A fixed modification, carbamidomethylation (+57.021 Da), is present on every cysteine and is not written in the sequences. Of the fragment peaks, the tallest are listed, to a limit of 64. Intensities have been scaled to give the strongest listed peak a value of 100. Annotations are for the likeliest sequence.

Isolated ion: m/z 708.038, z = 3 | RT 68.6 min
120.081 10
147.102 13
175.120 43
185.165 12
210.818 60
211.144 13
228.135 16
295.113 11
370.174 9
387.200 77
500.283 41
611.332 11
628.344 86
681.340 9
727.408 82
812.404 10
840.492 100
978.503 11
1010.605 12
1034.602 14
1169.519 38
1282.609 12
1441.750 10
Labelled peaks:
  175.12 y1
  387.20 y3
  500.28 y4
  628.34 y5
  727.41 y6
  840.49 y7
  1010.61 y9
  1441.75 y14
  228.14 b3
  812.40 b9
  1169.52 b14
  1282.61 b15
  370.17 y3-NH3
  211.14 internal-PL
ID: GAVGADPLMGDGAGILVQIPDR (near certain)
Mods: none
Molecular formula: C91H152N26O30S
Calculated mass: 2121.0888 Da
Backbone bonds with an ion: 11 of 21
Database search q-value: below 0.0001
Taxon: Brucella abortus
Order not fixed by the main ion series: G1-V3, G4-L8, G10-A13, P20-D21

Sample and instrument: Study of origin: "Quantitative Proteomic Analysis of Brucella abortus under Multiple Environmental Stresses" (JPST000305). Source species: Brucella abortus. Experimental condition: strain: 104-M; material: cells. The digestion used trypsin. For these measurements the instrument was Q Exactive.